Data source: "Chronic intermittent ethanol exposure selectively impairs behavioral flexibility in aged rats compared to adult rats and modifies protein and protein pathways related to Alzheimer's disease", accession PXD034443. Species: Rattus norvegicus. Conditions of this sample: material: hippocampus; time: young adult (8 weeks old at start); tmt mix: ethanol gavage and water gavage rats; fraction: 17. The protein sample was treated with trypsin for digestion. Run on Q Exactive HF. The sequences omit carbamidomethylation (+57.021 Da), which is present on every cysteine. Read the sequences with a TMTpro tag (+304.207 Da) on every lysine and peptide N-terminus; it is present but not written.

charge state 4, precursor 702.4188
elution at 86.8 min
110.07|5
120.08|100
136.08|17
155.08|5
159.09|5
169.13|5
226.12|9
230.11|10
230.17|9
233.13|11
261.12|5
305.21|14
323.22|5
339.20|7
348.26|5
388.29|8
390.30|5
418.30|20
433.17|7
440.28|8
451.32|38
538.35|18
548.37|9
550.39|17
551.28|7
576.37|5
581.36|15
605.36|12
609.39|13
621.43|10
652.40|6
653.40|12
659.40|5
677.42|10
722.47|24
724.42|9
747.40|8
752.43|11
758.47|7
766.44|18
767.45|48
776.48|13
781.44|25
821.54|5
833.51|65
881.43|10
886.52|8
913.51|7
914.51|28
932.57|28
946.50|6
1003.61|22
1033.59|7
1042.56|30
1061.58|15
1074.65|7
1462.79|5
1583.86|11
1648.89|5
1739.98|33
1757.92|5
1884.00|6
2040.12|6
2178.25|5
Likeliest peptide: LTGTVGVAAVTAGPGLTNTVTAVK, 0.99
Modified residues: only the fixed ones
Elemental formula: C112[13C]14H218N28[15N]4O38
Monoisotopic mass: 2805.6461 Da
Precursor mass error: +0.0 ppm
Share of listed intensity explained: 36%
Backbone bonds with an ion: 13 of 23
Source protein: 2-hydroxyacyl-CoA lyase 2 (Ilvbl, A6K931)
Residues: 151-174
Organism: Rattus norvegicus
Precursor neutral mass: 2805.646 Da
Order not shown by the fragments: T2-G3, V10-T19
Ions assigned:
- y1, 451.32
- y2, 550.39
- y3, 621.43
- y4, 722.47
- y5, 821.54
- b1, 418.30
- b3, 576.37
- b4, 677.42
- b5, 776.48
- b6, 833.51
- b7, 932.57
- b8, 1003.61
- b9, 1074.65
- b4-H2O, 659.40
- b5-H2O, 758.47
- a1, 390.30
- a3, 548.37
- internal-AGP, 226.12
- internal-TAG, 230.11
- intact tag, 305.21
Likely also present: IYANFFPYGDASK, charge 3, m/z 701.05; its peaks: y2 538.35, b2 581.36, y3 609.39, b3 652.40, y4 724.42, b4 766.44, y5 781.44, b5 913.51